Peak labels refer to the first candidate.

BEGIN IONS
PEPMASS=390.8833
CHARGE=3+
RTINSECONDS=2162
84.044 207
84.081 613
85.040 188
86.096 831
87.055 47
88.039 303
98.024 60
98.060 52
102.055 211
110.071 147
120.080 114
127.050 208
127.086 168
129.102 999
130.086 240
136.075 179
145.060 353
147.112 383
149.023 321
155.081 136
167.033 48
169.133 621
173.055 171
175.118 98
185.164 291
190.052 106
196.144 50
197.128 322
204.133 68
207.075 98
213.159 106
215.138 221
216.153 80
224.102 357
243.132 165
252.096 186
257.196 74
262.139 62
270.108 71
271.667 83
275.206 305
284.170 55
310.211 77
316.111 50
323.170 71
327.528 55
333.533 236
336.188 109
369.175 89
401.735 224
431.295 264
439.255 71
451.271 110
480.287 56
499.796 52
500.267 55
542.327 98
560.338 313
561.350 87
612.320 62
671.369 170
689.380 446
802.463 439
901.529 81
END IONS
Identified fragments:
| m/z | ion |
|---|---|
| 147.112 | y1 +K |
| 275.206 | y2 +K |
| 431.295 | y4 +GV |
| 216.153 | y4^2+ |
| 560.338 | y5 +E |
| 689.380 | y6 +E |
| 802.463 | y7 +L |
| 401.735 | y7^2+ |
| 901.529 | y8 +V |
| 451.271 | y8^2+ |
| 499.796 | y9^2+ +P |
| 333.533 | y9^3+ |
| 173.055 | b2 +DG |
| 270.108 | b3 +P |
| 369.175 | b4 +V |
| 129.102 | y1-H2O |
| 130.086 | y1-NH3 |
| 257.196 | y2-H2O |
| 542.327 | y5-H2O |
| 271.667 | y5-H2O^2+ |
| 671.369 | y6-H2O |
| 336.188 | y6-H2O^2+ |
| 252.096 | b3-H2O |
| 88.039 | a1 |
| 145.060 | a2 |
| 127.086 | int. GP-CO |
| 155.081 | int. GP |
| 169.133 | int. PV-CO |
| 185.164 | int. VL-CO |
| 197.128 | int. PV |
| 213.159 | int. VL |
| 215.138 | int. LE-CO |
| 243.132 | int. LE |
| 310.211 | int. PVL |
| 316.111 | int. EEG |
| 439.255 | int. PVLE |
| 84.044 | immonium E-H2O |
| 84.081 | immonium K-NH3 |
| 86.096 | immonium L/I |
| 102.055 | immonium E |
Top hit: DGPVLEEGVKK - 99%
PTMs: none
Elemental formula: C51H87N13O18
Precursor error: -1.0 ppm

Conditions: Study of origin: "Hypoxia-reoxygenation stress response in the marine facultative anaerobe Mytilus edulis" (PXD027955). The sample was sourced from Mytilus edulis. Recorded for this sample: material: digestive gland mitochondria; extract: phosphoprotein enrichment; treatment: hypoxia-reoxygenation (10 min anoxia, 15 min reoxygenation). The protease here was trypsin. The experiment used Q Exactive as its mass spectrometer.